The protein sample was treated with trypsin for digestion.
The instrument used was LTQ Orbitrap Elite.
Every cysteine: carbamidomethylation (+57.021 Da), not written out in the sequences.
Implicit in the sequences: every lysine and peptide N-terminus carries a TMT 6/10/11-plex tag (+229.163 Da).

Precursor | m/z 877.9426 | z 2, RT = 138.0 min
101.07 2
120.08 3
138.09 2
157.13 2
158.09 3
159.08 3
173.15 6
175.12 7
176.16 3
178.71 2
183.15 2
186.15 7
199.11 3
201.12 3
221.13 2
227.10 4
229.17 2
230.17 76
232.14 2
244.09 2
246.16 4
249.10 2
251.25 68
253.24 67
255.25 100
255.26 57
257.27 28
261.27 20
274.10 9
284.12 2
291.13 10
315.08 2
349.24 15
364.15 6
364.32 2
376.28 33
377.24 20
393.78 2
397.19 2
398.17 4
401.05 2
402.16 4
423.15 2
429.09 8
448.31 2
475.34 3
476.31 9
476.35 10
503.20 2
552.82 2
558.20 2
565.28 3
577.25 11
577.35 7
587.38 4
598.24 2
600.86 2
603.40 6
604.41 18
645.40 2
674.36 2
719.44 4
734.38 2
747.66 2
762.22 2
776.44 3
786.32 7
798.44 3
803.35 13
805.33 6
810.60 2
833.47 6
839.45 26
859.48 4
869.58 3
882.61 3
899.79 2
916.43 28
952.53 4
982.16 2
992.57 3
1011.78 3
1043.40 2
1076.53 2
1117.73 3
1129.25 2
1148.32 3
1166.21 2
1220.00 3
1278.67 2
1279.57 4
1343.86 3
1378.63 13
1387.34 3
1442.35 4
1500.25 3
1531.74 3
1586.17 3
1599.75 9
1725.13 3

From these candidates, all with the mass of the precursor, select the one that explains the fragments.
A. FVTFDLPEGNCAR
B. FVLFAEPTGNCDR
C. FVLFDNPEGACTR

Option: A; peptide: FVTFDLPEGNCAR. In terms of matched b and y ions, the counts are 12 for A, 5 for B and 5 for C.

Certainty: 99%
Marked peaks: 120.08 immonium F, 158.09 y1-NH3, 175.12 y1, 230.17 whole tag, 246.16 y2, 284.12 int PEG, 349.24 a1, 364.15 int TFD, 377.24 b1, 398.17 int PEGN, 448.31 a2, 476.31 b2, 503.20 y4-NH3, 558.20 int PEGNC, 577.25 y5, 577.35 b3, 786.32 y7-NH3, 803.35 y7, 839.45 b5, 916.43 y8, 952.53 b6, 1279.57 y11, 1378.63 y12